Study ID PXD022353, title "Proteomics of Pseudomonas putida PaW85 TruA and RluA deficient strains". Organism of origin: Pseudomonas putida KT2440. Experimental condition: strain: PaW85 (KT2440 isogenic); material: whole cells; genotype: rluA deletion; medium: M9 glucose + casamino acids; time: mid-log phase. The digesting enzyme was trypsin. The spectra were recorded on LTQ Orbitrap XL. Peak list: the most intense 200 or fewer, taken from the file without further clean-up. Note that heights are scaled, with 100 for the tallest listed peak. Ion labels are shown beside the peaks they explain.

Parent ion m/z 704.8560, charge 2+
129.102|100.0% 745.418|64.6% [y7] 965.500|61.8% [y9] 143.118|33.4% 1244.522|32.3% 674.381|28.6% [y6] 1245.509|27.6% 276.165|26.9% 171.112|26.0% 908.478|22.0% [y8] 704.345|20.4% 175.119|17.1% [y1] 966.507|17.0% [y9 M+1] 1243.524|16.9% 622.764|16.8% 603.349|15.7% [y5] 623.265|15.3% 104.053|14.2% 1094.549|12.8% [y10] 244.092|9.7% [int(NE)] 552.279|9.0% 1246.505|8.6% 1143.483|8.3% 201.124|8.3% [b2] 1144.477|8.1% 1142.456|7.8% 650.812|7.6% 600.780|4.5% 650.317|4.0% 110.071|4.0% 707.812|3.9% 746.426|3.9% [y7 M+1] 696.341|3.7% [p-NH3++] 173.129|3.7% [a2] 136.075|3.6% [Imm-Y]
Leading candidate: LSNEGYAASVLER - secure, 99%
Modified residues: none; Formula: C60H97N17O22; Error: -1.4 ppm; Share of listed intensity explained: 41%; Backbone bonds with an ion: 8 of 12; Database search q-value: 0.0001; Source protein: Glycosyl transferase, group 2 family protein (PP_1793, Q88LY3); Organism: Pseudomonas putida; Observed mass: 1407.697 Da; Order not fixed by the main ion series: L1-S2, S9-E12